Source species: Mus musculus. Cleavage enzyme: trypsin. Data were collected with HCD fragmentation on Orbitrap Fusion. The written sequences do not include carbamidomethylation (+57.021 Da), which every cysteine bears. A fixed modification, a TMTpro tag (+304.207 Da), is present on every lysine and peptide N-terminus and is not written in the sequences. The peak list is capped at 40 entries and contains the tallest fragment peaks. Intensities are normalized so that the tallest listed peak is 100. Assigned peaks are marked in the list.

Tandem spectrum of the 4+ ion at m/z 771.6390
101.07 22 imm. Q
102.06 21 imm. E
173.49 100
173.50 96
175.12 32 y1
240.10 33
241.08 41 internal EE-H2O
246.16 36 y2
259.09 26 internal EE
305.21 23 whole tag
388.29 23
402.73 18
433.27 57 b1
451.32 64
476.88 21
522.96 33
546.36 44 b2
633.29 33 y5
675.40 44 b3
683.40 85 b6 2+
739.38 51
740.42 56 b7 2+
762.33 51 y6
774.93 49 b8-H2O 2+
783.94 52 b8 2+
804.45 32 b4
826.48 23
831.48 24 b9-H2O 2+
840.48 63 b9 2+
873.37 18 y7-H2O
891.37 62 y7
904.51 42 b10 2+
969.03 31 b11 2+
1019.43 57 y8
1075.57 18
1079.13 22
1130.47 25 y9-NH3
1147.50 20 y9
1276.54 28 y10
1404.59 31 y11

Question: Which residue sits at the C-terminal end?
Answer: Arginine, i.e. R.

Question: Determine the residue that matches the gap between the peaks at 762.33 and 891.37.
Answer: Spacing 129.04 -> glutamate (E), residue mass 129.04.

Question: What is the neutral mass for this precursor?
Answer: By the relation M = (m/z − 1.00728) × 4, M is 3082.527 Da.

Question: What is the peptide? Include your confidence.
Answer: QLEEEKNSLQEQQEEEEEAR (almost certain)